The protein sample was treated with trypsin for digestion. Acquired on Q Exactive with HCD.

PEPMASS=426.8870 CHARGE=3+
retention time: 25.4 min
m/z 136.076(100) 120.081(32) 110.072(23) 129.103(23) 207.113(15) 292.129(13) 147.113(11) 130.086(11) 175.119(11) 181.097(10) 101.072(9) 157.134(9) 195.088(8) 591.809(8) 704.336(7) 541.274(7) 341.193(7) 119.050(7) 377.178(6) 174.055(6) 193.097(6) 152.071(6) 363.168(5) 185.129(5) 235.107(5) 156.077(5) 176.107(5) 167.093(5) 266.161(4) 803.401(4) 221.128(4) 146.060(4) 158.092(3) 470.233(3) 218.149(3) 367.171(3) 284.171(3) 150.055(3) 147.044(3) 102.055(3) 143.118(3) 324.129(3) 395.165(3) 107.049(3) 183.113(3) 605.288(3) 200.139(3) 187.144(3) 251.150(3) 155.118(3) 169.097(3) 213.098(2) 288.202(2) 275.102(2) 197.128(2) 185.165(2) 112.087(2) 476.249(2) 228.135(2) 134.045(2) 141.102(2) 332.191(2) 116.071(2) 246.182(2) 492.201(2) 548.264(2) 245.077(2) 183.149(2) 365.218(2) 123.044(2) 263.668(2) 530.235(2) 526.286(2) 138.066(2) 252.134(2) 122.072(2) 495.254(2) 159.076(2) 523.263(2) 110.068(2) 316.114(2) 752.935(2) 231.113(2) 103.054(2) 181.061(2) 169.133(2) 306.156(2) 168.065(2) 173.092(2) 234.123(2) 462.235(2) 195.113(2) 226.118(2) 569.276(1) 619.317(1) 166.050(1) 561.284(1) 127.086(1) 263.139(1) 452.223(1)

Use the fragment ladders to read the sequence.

Converting the precursor at m/z 426.8870 (3+) to neutral mass gives 1277.639 Da.

The y ions, taken from the C-terminus, build up from water plus a proton (19.018):
y1 147.113: +128.095 = K
y2 284.171: +137.058 = H
y3 341.193: +57.022 = G
y4 470.233: +129.040 = E
y5 541.274: +71.041 = A
y6 704.336: +163.062 = Y
y7 803.401: +99.065 = V
Delta mass, final y ion to intact peptide (MH+): 475.25 = an unassigned stretch

b ions in order from the N-terminus, measured from a proton (1.007):
b2 185.129: +184.122 = a mass that would fit A + L/I
b4 476.249: +291.120 = a mass that would fit Q + Y

Sequence with mass gaps: (184.122 Da)(291.120 Da)VYAEGHK.

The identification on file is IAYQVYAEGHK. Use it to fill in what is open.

IA weighs 184.121, for the gap of 184.122.
YQ weighs 291.122, for the gap of 291.120.
Whole peptide: calculated 1277.640 Da, measured 1277.639.

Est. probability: 99%
Ions assigned: imm Y (136.076), imm H (110.072), y1-H2O+ (129.103), y1+ (147.113), y1-NH3+ (130.086), imm Q (101.072), a2+ (157.134), y6+ (704.336), y5+ (541.274), y3+ (341.193), AYQ internal (363.168), b2+ (185.129), y2-H2O+ (266.161), y7+ (803.401), y4+ (470.233), y2+ (284.171), imm E (102.055), EGH internal (324.129), AEGH internal (395.165), b4+ (476.249), y5-H2O+ (523.263), AYQV internal (462.235), y4-H2O+ (452.223)